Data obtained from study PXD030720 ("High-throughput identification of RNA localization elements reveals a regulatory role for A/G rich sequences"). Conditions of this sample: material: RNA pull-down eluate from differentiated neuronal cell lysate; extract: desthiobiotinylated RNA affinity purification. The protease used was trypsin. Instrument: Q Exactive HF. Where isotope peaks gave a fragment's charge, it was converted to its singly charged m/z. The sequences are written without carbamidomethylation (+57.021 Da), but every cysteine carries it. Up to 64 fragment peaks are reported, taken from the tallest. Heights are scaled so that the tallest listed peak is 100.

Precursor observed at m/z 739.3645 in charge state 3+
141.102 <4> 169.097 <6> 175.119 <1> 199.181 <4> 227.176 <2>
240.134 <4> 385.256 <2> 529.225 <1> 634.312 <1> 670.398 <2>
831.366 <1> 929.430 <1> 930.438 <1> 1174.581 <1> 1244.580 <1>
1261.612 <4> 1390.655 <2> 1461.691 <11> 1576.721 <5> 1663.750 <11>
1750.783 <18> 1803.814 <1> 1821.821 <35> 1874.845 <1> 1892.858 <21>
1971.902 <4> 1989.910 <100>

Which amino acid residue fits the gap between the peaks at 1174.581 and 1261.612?
The distance between the peaks is 87.031, which fits the residue mass of serine (S), 87.032.

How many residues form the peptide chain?
Number of residues: 22.

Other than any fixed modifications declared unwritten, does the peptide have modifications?
No, none to report.

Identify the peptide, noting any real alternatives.
LLPAASSDAESGTGSSDREPIR, probability 0.99

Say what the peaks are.
141.102 = internal PA-CO; 169.097 = internal PA; 175.119 = y1; 199.181 = a2; 227.176 = b2; 240.134 = internal PAA; 385.256 = y3; 529.225 = internal PAASSD; 670.398 = y5; 1174.581 = y11; 1244.580 = y12-NH3; 1261.612 = y12; 1390.655 = y13; 1461.691 = y14; 1576.721 = y15; 1663.750 = y16; 1750.783 = y17; 1803.814 = y18-H2O; 1821.821 = y18; 1874.845 = y19-H2O; 1892.858 = y19; 1971.902 = y20-H2O; 1989.910 = y20